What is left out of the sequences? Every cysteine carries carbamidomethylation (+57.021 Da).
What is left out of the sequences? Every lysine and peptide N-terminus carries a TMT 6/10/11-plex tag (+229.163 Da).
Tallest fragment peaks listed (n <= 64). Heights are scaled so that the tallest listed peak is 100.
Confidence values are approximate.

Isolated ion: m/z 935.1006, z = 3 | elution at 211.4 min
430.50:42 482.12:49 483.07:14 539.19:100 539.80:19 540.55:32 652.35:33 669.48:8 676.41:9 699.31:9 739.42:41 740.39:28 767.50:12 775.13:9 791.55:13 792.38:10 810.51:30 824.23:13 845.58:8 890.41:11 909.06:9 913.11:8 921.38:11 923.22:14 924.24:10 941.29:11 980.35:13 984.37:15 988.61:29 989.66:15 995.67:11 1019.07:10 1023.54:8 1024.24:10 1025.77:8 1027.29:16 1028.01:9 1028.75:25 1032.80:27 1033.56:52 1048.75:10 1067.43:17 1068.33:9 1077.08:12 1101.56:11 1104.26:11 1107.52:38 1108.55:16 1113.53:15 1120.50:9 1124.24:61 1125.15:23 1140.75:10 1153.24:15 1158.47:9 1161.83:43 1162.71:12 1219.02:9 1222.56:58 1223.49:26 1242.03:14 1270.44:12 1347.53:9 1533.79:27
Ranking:
1. SLPS[Phospho]NGELDPDVLESMASLGCFR (prob. 0.65)
2. S[Phospho]LPSNGELDPDVLESMASLGCFR (prob. 0.30)
Too few site-determining ions to place the modification firmly.
Protein match: Serine/threonine-protein kinase BRSK1 (Brsk1, Q5RJI5) | Species: Mus musculus | Precursor neutral mass: 2802.280 Da
Annotation for the first candidate:
482.12 → y3
539.19 → y4
652.35 → y5
739.42 → y6
810.51 → y7
941.29 → y8
1028.75 → y9
1270.44 → y11
791.55 → y14++
430.50 → b2
1107.52 → b8
1222.56 → b9
1533.79 → b12
824.23 → b13++
1161.83 → b20++
1242.03 → b21++
775.13 → b13-H3PO4++
988.61 → b16-H2O++
984.37 → b17-H3PO4++
1024.24 → b17-H2O++
1124.24 → b19-H2O++
676.41 → b4-H2O or y12-H2O++
767.50 → b6-H3PO4 or b12++
483.07 → y3 13C
1108.55 → b8 13C
1223.49 → b9 13C

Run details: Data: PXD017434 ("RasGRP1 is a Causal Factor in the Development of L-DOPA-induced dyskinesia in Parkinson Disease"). Biological source: Mus musculus. The protease here was trypsin. Acquisition details: instrument Orbitrap Fusion, fragmentation CID. Expect fragment mass errors of up to 0.5 m/z.